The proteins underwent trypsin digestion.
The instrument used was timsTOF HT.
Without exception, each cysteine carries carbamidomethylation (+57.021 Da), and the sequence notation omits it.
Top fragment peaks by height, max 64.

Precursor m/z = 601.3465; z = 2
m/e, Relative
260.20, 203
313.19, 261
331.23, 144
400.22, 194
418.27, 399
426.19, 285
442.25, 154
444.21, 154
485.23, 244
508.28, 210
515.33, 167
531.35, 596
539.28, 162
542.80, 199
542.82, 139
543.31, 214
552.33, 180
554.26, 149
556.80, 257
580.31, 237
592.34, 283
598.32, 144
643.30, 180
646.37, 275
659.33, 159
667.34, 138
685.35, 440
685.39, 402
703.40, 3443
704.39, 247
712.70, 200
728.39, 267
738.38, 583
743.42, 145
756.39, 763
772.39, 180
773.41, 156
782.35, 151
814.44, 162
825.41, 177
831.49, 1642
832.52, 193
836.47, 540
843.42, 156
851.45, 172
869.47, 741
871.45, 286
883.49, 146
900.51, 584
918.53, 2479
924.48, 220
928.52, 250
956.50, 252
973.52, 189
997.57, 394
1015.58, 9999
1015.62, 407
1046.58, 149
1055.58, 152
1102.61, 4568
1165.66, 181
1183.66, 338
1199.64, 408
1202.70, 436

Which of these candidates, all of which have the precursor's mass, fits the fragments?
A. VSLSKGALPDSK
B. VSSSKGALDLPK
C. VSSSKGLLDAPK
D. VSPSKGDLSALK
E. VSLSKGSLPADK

D, namely VSPSKGDLSALK.

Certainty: firm, 99%
Identified fragments: 260.20: y2, 331.23: y3, 418.27: y4, 531.35: y5, 646.37: y6, 703.40: y7, 831.49: y8, 918.53: y9, 1015.58: y10, 1102.61: y11, 871.45: b9, 1055.58: b11, 685.39: y7-H2O, 900.51: y9-H2O, 997.57: y10-H2O, 542.80: y11-H2O²⁺, 539.28: b6-NH3, 924.48: b10-H2O, 592.34: parent-H2O²⁺, 313.19: int. PSK, 400.22: int. SPSK, 485.23: int. PSKGD, 598.32: int. PSKGDL, 543.31: y11-H2O²⁺+i